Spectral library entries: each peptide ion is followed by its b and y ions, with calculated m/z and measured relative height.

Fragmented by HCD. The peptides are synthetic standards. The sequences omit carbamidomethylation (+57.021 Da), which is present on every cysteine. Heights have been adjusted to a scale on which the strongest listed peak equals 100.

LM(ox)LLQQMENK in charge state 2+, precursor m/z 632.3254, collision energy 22
147.113 7 y1
261.127 54 b2
261.156 15 y2
374.211 40 b3
390.198 10 y3
487.295 18 b4
502.266 7 y8^2+
521.239 14 y4
575.783 23 y9^2+
615.353 10 b5
649.297 21 y5
743.412 7 b6
777.356 44 y6
874.453 7 b7
890.440 43 y7
1003.524 100 y8
1117.538 4 b9
1150.559 3 y9

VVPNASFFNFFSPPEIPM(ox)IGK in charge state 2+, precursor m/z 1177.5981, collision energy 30
199.144 3 b2
204.134 8 y2
317.218 9 y3
464.254 4 y4
481.277 2 b5
561.307 100 y5
568.309 2 b6
674.391 11 y6
715.377 3 b7
803.433 2 y7
862.446 2 b8
900.486 7 y8
976.489 2 b9
997.539 70 y9
1078.530 6 y19^2+
1084.571 19 y10
1123.557 3 b10
1231.639 11 y11
1270.625 2 b11
1357.658 2 b12
1378.708 6 y12
1492.750 4 y13
1639.819 2 y14

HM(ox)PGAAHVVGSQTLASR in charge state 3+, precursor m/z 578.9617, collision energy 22
285.102 43 b2
333.188 7 y3
359.658 53 b7^2+
409.192 100 b8^2+
446.272 6 y4
458.727 73 b9^2+
487.237 15 b10^2+
509.288 9 y10^2+
530.753 7 b11^2+
547.320 10 y5
577.817 7 y11^2+
581.250 7 b6
594.783 9 b12^2+
645.306 2 b13^2+
675.378 7 y6
701.848 8 b14^2+
718.309 8 b7
725.892 96 y15^2+
737.367 3 b15^2+
762.410 12 y7
799.409 20 y16^2+
819.432 57 y8
918.500 63 y9
1017.569 12 y10

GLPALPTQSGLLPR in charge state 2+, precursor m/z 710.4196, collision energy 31
171.113 1 b2
268.166 6 b3
272.172 5 y2
339.203 19 b4
385.256 2 y3
452.287 10 b5
484.780 11 y9^2+
541.322 9 y10^2+
555.361 2 y5
625.367 22 y12^2+
642.393 4 y6
770.452 3 y7
871.500 3 y8
968.552 100 y9
1081.636 9 y10
1152.674 4 y11
1249.726 4 y12